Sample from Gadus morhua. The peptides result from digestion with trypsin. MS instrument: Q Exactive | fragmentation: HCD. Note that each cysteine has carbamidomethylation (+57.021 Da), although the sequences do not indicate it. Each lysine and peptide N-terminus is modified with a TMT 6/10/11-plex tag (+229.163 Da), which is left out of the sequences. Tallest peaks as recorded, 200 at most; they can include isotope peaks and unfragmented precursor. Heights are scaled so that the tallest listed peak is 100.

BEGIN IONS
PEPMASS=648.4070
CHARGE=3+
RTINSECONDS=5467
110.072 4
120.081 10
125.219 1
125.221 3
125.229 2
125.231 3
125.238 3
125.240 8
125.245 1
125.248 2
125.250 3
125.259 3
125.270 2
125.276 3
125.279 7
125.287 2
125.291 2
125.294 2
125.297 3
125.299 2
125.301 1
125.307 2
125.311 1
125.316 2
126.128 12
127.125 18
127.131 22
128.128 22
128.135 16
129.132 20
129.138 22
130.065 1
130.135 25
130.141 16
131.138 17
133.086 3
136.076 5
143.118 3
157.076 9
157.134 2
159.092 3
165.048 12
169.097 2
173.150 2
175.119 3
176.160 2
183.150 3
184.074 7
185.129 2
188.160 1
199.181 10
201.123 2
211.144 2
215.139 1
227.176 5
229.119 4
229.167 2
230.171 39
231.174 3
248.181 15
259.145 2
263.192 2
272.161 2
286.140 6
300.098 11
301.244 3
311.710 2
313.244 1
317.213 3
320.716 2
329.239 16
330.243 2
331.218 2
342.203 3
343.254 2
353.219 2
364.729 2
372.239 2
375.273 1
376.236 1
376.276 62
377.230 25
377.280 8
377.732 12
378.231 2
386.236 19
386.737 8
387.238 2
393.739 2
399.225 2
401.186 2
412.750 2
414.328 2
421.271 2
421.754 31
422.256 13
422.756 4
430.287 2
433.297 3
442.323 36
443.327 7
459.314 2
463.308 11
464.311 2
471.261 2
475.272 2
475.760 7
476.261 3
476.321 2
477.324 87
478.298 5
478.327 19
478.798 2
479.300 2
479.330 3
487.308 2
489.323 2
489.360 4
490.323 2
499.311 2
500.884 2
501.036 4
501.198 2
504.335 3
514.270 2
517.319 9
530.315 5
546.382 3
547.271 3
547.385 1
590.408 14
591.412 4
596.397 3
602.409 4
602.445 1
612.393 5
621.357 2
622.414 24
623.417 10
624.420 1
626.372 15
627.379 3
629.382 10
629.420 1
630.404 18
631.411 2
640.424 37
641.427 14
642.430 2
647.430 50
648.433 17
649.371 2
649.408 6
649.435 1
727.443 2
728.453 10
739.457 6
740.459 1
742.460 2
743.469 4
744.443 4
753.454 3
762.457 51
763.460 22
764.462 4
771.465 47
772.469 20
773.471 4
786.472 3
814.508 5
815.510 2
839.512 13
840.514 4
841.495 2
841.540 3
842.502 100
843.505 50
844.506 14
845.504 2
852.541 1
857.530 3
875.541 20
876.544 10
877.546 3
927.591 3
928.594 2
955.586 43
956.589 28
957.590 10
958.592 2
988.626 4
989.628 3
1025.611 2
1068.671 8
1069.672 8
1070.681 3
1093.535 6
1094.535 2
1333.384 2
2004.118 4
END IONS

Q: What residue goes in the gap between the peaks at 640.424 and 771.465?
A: Peak-to-peak difference 131.041; matches methionine (M), residue mass 131.040.

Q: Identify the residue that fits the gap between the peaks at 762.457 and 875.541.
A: Here the gap is 113.084, a match for leucine or isoleucine (L/I) with its residue mass of 113.084.

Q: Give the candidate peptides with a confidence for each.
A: VIPTMALLIDGITK (99%)

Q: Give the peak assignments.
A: y1 376.276, y2 477.324, y3 590.408, y5 762.457, y6 875.541, y7 988.626, b1 329.239, b2 442.323, b4 640.424, b5 771.465, b6 842.502, b7 955.586, b8 1068.671, y2-H2O 459.314, y4-H2O 629.420, y4-NH3 630.404, y5-H2O 744.443, y6-H2O 857.530, b4-H2O 622.414, b5-H2O 753.454, a1 301.244, a2 414.328, a5 743.469, a6 814.508, a7 927.591, internal-AL-CO 157.134, internal-IP-CO 183.150, internal-AL 185.129, internal-LL-CO 199.181, internal-ID-CO 201.123, internal-IP 211.144, internal-IT 215.139, internal-LL 227.176, internal-ID 229.119, internal-GIT 272.161, internal-IDG 286.140, internal-LID 342.203, internal-LIDG 399.225, internal-PTMA 401.186, internal-PTMAL 514.270, intact tag 230.171, tag reporter 126.128, tag reporter 127.125, tag reporter 127.131, tag reporter 128.128, tag reporter 128.135, tag reporter 129.132, tag reporter 129.138, tag reporter 130.135, tag reporter 130.141, tag reporter 131.138, intact tag isotope 231.174, b1 isotope 330.243, y1 isotope 377.280, b2 isotope 443.327, y2 isotope 478.327, y2 2nd isotope 479.330, y3 isotope 591.412, b4-H2O isotope 623.417, b4-H2O 2nd isotope 624.420, y4-NH3 isotope 631.411, b4 isotope 641.427, b4 2nd isotope 642.430, y5 isotope 763.460, y5 2nd isotope 764.462, b5 isotope 772.469, b5 2nd isotope 773.471, a6 isotope 815.510, b6 isotope 843.505, b6 2nd isotope 844.506, b6 3rd isotope 845.504, y6 isotope 876.544, y6 2nd isotope 877.546, a7 isotope 928.594, b7 isotope 956.589, b7 2nd isotope 957.590, b7 3rd isotope 958.592, y7 isotope 989.628, b8 isotope 1069.672, b8 2nd isotope 1070.681

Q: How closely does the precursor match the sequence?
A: Taking 648.4054 as the calculated m/z, the error equals +2.5 ppm.